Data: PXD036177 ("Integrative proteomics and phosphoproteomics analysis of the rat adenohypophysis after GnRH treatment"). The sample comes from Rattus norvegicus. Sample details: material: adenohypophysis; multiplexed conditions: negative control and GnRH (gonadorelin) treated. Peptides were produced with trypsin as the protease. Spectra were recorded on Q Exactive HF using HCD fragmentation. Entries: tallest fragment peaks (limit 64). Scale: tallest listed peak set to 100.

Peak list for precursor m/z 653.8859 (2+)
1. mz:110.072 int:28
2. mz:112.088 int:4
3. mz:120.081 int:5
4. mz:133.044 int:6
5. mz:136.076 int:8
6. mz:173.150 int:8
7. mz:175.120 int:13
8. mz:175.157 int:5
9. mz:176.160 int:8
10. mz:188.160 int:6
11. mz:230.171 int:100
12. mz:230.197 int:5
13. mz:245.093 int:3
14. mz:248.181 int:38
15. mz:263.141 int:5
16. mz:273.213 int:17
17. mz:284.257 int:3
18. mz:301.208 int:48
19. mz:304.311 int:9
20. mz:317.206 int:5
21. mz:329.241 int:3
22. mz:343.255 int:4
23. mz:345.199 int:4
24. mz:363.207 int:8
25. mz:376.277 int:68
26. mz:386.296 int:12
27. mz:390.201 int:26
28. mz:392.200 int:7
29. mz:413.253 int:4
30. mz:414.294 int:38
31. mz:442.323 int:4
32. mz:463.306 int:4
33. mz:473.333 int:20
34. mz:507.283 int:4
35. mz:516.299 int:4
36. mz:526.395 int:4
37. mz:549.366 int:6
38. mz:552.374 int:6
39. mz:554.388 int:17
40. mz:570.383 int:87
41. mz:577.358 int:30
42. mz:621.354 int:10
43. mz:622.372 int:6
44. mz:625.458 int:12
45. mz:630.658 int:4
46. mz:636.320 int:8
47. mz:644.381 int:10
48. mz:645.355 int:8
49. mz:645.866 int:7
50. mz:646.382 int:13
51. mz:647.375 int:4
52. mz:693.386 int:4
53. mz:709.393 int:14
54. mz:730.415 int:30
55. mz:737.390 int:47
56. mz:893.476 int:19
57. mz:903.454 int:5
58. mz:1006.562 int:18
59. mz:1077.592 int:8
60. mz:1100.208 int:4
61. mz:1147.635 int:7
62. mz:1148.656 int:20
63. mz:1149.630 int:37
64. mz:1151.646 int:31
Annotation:
376.28  y1 +K(tmt)
473.33  y2 +P
570.38  y3 +P
730.42  y4 +C(cam)
893.48  y5 +Y
1006.56  y6 +I
301.21  b1 +(tmt)-A
414.29  b2 +I
577.36  b3 +Y
737.39  b4 +C(cam)
552.37  y3-H2O
273.21  a1
386.30  a2
549.37  a3
709.39  a4
133.04  Imm-C(cam)
136.08  Imm-Y
230.17  intact tag
Sequence: (tmt)-AIYC(cam)PPK(tmt)
Probability: 99%
Competing matches: none close
Calculated monoisotopic mass: 1305.7521 Da | Precursor mass error: +4.0 ppm | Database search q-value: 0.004 | Specificity: one end was not made by the enzyme | Residues whose order the peaks leave open: none